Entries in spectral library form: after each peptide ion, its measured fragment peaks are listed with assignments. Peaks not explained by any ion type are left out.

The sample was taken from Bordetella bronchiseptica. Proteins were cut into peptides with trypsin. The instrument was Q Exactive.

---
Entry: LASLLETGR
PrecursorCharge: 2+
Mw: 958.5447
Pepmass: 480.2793
x: [102.055, 112.087, 157.134, 158.093, 175.120, 185.128, 333.188, 575.315, 688.397, 775.438, 846.465]
RelativeIntensity: [21, 22, 67, 43, 100, 51, 40, 65, 20, 71, 29]
label: ["imm(E)", "imm(R-NH3)", "a2", "y1-NH3", "y1", "b2", "y3", "y5", "y6", "y7", "y8"]
Assignment confidence: firm

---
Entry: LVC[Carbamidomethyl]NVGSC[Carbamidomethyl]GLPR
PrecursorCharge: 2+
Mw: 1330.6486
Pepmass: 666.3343
x: [133.043, 158.093, 175.119, 185.165, 213.160, 255.145, 272.172, 373.192, 374.150, 442.277, 487.235, 602.307, 746.362, 845.428, 959.472, 1119.507]
RelativeIntensity: [49, 9, 27, 59, 17, 17, 37, 12, 16, 7, 5, 10, 100, 25, 35, 38]
label: ["imm(C(cam))", "y1-NH3", "y1", "a2", "b2", "y2-NH3", "y2", "b3", "internal VC[Carbamidomethyl]N", "y4", "b4", "y5", "y7", "y8", "y9", "y10"]
Assignment confidence: firm